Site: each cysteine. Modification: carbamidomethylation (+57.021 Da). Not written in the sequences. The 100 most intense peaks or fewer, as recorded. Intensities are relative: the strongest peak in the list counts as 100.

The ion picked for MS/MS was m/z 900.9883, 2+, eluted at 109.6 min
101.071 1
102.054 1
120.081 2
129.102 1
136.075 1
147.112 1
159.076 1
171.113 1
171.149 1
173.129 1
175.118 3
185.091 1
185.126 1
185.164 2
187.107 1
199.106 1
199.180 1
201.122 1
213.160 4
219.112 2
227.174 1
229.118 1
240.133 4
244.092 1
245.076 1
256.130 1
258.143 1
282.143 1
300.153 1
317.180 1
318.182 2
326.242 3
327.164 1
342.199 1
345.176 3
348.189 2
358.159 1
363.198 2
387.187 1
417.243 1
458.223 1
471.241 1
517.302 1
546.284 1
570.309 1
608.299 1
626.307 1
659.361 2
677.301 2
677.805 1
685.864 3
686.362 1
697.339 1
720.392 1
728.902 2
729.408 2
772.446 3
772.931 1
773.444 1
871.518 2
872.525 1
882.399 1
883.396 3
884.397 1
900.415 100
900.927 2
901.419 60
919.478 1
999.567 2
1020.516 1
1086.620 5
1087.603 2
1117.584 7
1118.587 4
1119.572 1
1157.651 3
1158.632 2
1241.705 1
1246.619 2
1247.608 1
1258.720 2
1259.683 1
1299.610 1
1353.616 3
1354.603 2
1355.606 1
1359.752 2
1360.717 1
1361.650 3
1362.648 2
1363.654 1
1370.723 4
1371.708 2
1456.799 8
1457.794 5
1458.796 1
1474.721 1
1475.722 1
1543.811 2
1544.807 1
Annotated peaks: y1 175.118; y3 417.243; y4 546.284; y5 659.361; y6 772.446; y7 871.518; y8 999.567; y9 1086.620; y10 1157.651; y11 1258.720; y12 1359.752; y13 1456.799; y13^2+ 728.902; y14 1543.811; b2 159.076; b3 258.143; b4 345.176; y13-17^2+ 720.392; b3-18 240.133; b4-18 327.164; b7-18 626.307; b8-18 697.339; a4 317.180; internal PTT-18 282.143; internal PTT 300.153; internal VLI 326.242; internal SPTT 387.187; internal PTTAS 458.223; immonium Q 101.071; immonium E 102.054; y13^2+ isotope 729.408; y6 isotope 773.444; y7 isotope 872.525; y13 isotope 1457.794; y13 2nd isotope 1458.796; y14 isotope 1544.807
Top hit: ASVSPTTASQVLIELER 0.99
Modified residues: none | Molecular formula: C77H133N21O28 | Calculated mass: 1799.9629 Da | Precursor error: -0.5 ppm | Share of listed intensity explained: 21% | Cleavages seen: 14 of 16 | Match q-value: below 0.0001 | Residues the ladder does not order: A1-S2, L15-E16

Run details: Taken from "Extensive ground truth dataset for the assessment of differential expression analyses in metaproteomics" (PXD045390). The proteins had been digested by trypsin. Precursors were fragmented using HCD; instrument: Orbitrap Exploris 480.